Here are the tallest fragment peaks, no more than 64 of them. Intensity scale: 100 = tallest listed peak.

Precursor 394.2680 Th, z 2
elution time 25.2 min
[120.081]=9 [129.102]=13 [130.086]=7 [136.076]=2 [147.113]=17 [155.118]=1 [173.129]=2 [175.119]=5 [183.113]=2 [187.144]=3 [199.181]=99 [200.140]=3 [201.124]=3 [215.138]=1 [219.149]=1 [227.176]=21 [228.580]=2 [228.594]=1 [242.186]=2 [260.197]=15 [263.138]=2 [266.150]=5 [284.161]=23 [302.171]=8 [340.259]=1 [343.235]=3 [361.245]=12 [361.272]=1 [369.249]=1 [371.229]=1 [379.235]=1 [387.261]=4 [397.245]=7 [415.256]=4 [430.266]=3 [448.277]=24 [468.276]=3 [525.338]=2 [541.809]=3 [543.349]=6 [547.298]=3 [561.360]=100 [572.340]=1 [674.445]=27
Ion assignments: y5 (561.360) | a2 (199.181) | y6 (674.445) | y4 (448.277) | LST-H2O internal (284.161) | b2 (227.176) | y1 (147.113) | y2 (260.197) | y1-H2O (129.102) | y3 (361.245) | LST internal (302.171) | y1-NH3 (130.086) | y5-H2O (543.349) | ILST internal (415.256) | y3-H2O (343.235) | LS internal (201.124) | TL-CO internal (187.144) | y4-H2O (430.266) | y2-H2O (242.186) | LS-CO internal (173.129) | LS-H2O internal (183.113) | TL internal (215.138) | b3 (340.259)
Possible peptides:
* LILSTLK 0.50
* ILLSTLK 0.50
Mass alone cannot separate the I and L versions.

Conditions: Species: Homo sapiens. Sample conditions: material: stress granule immunoprecipitate; genotype: FUS P525L; treatment: anti-GFP pull-down (GFP-G3BP1); stress: sodium arsenite 0.5 mM. Proteins were proteolysed with trypsin. The instrument in this experiment was Orbitrap Exploris 480; ions were fragmented by HCD.